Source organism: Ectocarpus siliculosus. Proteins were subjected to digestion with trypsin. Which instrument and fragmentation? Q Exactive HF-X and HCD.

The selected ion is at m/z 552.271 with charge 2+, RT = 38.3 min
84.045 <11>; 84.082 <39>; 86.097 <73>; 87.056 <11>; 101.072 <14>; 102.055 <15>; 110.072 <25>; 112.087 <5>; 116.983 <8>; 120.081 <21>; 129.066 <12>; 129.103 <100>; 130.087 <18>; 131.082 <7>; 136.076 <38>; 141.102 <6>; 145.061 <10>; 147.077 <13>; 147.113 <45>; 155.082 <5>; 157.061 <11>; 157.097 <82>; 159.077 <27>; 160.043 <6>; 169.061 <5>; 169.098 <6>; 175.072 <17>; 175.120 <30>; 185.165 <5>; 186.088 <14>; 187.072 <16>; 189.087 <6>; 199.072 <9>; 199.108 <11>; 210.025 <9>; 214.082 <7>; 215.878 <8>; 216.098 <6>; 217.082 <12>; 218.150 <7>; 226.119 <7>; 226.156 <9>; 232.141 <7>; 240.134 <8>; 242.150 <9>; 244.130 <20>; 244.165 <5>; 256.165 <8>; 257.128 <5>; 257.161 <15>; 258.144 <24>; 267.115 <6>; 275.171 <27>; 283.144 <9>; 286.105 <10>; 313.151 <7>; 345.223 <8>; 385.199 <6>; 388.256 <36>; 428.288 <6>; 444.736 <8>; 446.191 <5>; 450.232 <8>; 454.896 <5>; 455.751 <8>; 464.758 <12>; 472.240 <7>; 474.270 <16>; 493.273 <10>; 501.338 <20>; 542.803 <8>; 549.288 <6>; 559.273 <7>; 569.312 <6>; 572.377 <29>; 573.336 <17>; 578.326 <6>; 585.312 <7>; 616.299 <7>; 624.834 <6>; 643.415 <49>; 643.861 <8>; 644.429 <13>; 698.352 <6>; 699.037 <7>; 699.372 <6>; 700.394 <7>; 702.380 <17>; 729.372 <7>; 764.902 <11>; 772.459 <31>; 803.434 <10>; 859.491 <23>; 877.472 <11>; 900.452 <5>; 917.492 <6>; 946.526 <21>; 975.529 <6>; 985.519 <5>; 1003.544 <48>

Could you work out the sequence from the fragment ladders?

The uncharged mass of the precursor at m/z 552.271 (2+) is 1102.527 Da.

y-ion ladder, read starting at the C-terminus, from H2O plus a proton (19.018):
y1 175.120: +156.102 = R
y2 232.141: +57.021 = G
y3 345.223: +113.082 = L/I
y4 474.270: +129.047 = E
y5 573.336: +99.066 = V
y6 702.380: +129.044 = E
y7 803.434: +101.054 = T
From the last y ion up to MH+: 300.10 = a stretch of undetermined residues

Sequence with mass gaps: <gap 300.10>TEVELGR. Each L may be isoleucine.

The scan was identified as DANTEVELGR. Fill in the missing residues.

DAN weighs 300.107, for the gap of 300.10.
Whole peptide: calculated 1102.525 Da, measured 1102.527.

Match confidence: 0.99
Fragment assignments:
immonium L/I 86.097
y1 175.120
a2 159.077
y6 702.380
y5 573.336
b2 187.072
y4 474.270
immonium E 102.055
immonium N 87.056
immonium E-H2O 84.045
y7 803.434
y3 345.223
y8-H2O^2 450.232
y2 232.141
y8-NH3 900.452
b2-H2O 169.061
immonium R-NH3 112.087
Likely co-fragmented peptide: VGSSEAALLQK [z=2] - y1 147.113, b2 157.097, b3 244.130, y2 275.171, y3 388.256, y4 501.338, y5 572.377, y6 643.415, y7 772.459, y8 859.491, y9 946.526, y10 1003.544